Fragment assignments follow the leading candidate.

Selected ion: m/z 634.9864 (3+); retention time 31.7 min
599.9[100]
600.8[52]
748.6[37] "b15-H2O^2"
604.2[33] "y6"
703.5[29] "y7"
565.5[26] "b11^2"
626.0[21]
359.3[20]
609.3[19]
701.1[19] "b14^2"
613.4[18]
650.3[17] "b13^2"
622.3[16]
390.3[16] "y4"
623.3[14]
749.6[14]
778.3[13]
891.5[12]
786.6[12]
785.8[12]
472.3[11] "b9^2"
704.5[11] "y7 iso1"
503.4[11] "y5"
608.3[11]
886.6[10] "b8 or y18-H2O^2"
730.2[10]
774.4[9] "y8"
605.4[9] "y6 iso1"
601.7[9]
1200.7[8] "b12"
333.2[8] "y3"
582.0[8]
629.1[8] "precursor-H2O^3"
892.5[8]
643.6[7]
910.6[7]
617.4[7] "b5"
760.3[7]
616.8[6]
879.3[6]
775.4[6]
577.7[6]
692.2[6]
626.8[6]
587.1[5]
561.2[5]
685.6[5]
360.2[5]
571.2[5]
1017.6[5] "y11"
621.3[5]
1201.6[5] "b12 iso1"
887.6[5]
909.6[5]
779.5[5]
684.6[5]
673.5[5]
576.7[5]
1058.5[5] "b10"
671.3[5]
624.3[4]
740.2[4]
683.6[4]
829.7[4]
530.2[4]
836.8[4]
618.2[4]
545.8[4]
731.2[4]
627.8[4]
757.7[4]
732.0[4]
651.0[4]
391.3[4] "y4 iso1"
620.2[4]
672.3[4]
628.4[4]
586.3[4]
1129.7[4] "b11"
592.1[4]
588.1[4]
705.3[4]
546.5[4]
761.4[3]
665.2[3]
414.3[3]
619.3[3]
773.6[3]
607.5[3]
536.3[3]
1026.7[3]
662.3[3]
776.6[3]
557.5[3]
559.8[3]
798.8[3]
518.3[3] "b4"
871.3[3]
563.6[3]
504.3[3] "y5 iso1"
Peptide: IN[Deamidated]EC[Carbamidomethyl]VIGVGDAAVTLGGEK
Est. probability: 95%
Runners-up: none found
Elemental formula: C80H135N21O30S
Calculated monoisotopic mass: 1901.9404 Da
Matched intensity: 32%
Bonds covered: 11 of 18
Protein's organism: Eubacterium limosum
Measured neutral mass: 1901.937 Da
Residues whose order the peaks leave open: I1-C4, I6-V8, G17-K19

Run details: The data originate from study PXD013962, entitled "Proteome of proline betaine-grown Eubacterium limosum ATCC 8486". Sampled organism(s): Eubacterium limosum. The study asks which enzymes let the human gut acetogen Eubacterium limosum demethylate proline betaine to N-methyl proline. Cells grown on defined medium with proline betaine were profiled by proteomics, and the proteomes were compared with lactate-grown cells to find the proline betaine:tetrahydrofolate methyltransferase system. The sample: strain: ATCC 8486; material: cells; medium: defined medium with 50 mM proline betaine; treatment: growth substrate proline betaine. Enzyme: trypsin. The mass spectrometer used for acquisition was Orbitrap Fusion. Fragments were measured at unit resolution, so match them within 0.5 m/z.